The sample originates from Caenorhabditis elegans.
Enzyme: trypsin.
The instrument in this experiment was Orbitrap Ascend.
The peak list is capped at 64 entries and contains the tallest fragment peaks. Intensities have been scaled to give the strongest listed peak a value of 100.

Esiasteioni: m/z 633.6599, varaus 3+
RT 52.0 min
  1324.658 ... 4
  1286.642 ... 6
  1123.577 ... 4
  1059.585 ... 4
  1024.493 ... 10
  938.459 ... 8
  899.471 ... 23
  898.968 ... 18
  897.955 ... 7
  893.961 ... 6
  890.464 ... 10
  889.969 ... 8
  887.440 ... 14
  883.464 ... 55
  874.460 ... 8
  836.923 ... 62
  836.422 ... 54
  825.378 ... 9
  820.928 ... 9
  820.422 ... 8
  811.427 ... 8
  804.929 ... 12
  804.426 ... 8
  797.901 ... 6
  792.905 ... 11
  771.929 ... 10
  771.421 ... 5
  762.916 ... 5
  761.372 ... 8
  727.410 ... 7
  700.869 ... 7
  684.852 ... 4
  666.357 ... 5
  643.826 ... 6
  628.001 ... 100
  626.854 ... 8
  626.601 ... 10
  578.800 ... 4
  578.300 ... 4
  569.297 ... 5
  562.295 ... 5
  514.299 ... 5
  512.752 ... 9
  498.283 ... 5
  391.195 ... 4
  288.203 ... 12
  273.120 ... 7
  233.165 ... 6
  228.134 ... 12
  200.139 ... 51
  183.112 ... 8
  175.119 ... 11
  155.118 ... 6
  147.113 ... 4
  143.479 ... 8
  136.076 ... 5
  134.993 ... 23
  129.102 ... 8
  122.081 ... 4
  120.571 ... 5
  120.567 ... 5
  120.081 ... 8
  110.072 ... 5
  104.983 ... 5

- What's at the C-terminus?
  Arginine [R].

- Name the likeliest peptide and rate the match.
  NISGQIYK[Carbamidomethyl]ISM[Oxidation]TVTDR
Est. probability: 90%

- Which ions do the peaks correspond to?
  175.12	y1
391.20	y3
825.38	y7
938.46	y8
1123.58	y9
562.30	y9^2+
1286.64	y10
643.83	y10^2+
792.91	y13^2+
836.42	y14^2+
228.13	b2
273.12	y2-17
874.46	y8-64
1059.59	y9-64
804.43	y14-64^2+
200.14	a2
136.08	imm Y
804.93	y14-64^2+ 13C
836.92	y14^2+ 13C

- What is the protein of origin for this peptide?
  Zinc finger protein sdc-3 (sdc-3, P34706), residues 1846 to 1861.

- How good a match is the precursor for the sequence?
  The deviation from the calculated m/z of 633.6595 is +0.6 ppm.

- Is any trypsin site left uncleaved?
  Missed sites: 0.

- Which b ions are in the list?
  b2.